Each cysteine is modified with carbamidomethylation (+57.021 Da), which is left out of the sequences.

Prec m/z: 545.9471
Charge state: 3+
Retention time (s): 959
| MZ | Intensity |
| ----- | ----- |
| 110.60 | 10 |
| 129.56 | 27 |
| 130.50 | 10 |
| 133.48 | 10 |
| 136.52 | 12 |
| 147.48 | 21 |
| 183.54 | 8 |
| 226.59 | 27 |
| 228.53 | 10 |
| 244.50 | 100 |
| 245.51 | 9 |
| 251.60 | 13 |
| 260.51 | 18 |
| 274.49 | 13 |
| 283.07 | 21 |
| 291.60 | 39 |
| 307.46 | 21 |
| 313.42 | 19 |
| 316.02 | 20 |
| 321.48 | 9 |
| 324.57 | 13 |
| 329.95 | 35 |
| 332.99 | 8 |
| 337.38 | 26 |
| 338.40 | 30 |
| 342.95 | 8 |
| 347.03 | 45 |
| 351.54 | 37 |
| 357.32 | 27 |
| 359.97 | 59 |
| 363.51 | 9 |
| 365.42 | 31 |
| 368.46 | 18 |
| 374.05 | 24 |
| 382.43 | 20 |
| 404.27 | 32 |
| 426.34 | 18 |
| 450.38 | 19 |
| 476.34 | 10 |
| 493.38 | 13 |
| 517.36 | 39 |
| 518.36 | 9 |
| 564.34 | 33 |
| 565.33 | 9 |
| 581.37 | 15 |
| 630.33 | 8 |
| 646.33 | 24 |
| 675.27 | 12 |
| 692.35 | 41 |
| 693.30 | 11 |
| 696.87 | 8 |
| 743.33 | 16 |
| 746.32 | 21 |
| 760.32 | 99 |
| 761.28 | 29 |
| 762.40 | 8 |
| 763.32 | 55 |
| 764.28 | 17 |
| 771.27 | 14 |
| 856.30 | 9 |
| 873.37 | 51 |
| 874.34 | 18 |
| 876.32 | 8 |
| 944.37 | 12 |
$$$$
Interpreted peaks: 244.50 y2, 357.32 y3, 517.36 y4, 646.33 y5, 760.32 y6, 873.37 y7, 944.37 y8, 337.38 b3, 450.38 b4, 564.34 b5, 692.35 b6, 347.03 b6^2+, 763.32 b7, 382.43 b7^2+, 876.32 b8, 696.87 b12^2+, 743.33 y6-NH3, 675.27 b6-NH3, 518.36 y4 M+1, 565.33 b5 M+1, 693.30 b6 M+1, 761.28 y6 M+1, 764.28 b7 M+1, 874.34 y7 M+1
Top candidate: AQHLNQALNECLPK - firm, 99%
Modified residues: only the fixed ones
Chemical formula: C69H114N22O22S
Matched intensity: 50%
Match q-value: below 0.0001
Neutral mass: 1634.819 Da
Residues whose order the peaks leave open: A1-H3, P13-K14

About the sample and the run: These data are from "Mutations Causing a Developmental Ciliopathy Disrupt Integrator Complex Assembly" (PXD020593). The study covers Drosophila melanogaster and Homo sapiens. Recorded for this sample: strain: S2. Proteins were digested with trypsin. For these measurements the instrument was Orbitrap Fusion. Fragment masses are of low resolution, good to about 0.5 m/z.